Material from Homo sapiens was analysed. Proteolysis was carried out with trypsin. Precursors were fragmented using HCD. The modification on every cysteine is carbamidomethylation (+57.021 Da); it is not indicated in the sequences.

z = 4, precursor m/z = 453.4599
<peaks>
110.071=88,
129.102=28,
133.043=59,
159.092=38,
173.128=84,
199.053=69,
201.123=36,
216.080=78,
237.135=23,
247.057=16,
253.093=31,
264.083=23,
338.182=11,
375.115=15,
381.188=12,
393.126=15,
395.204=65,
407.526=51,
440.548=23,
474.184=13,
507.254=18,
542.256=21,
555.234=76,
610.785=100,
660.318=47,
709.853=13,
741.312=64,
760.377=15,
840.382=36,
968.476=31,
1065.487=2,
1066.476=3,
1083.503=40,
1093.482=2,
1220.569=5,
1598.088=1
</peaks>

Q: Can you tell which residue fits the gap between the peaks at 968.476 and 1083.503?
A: The interval measures 115.027 and matches aspartate (D), residue mass 115.027.

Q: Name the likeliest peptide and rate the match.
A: CMTVVHDKVWCGYR (confident)

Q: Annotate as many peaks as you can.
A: 338.182 -> y2, 395.204 -> y3, 555.234 -> y4, 741.312 -> y5, 840.382 -> y6, 968.476 -> y7, 1083.503 -> y8, 542.256 -> y8^2+, 1220.569 -> y9, 610.785 -> y9^2+, 407.526 -> y9^3+, 660.318 -> y10^2+, 440.548 -> y10^3+, 709.853 -> y11^2+, 760.377 -> y12^2+, 507.254 -> y12^3+, 393.126 -> b3, 1065.487 -> y8-H2O, 1066.476 -> y8-NH3, 375.115 -> b3-H2O, 474.184 -> b4-H2O, 133.043 -> a1, 264.083 -> a2, 173.128 -> internal-TV-CO, 201.123 -> internal-TV, 237.135 -> internal-VH, 253.093 -> internal-HD, 381.188 -> internal-HDK, 110.071 -> H immonium, 159.092 -> W immonium

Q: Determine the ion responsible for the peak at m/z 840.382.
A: m/z 840.382 is identified as y6, representing the last 6 residues (VWCGYR), charge 1+.

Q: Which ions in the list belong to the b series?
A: b3.

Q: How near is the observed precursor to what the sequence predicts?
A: Using the theoretical m/z of 453.4601, one obtains an error of -0.4 ppm.